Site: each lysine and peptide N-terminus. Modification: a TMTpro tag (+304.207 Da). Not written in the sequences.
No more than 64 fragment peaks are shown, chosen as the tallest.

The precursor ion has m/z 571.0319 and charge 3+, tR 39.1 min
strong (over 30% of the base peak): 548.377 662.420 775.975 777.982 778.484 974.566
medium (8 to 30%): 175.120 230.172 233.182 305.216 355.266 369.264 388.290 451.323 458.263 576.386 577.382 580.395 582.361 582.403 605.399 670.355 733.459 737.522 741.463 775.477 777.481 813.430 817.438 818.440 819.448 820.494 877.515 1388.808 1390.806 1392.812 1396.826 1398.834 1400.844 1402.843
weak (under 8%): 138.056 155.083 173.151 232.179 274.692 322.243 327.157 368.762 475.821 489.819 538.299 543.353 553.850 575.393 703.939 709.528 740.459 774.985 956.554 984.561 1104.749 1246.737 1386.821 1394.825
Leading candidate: KPGSAGGPK
Est. probability: 99%
Formula: C58[13C]21H134N14[15N]6O20 | Calculated monoisotopic mass: 1710.0610 Da | Mass error: +7.5 ppm | Cleavages seen: 8 of 8 | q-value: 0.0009 | Source protein: CLIP-associating protein 2 (Clasp2, Q8BRT1) | Position in protein: 50-58 | Taxon: Mus musculus | Precursor neutral mass: 1710.074 Da | Order not fixed by the main ion series: none
Ions assigned: 974.566: y8 | 548.377: y2 | 662.420: y4 | 737.522: b1 | 305.216: tag ion | 369.264: b1^2 | 451.323: y1 | 605.399: y3 | 733.459: y5 | 582.361: b7^2 | 820.494: y6 | 877.515: y7 | 709.528: a1 | 489.819: b4^2 | 956.554: y8-18 | 274.692: y2^2 | 553.850: b6^2

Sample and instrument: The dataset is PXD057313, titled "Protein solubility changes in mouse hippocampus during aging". The sample under study is from Mus musculus. Conditions of this sample: run type: fraction series; material: hippocampus; fraction: 14. The proteins had been digested by trypsin. Instrument: Orbitrap Exploris 480, HCD.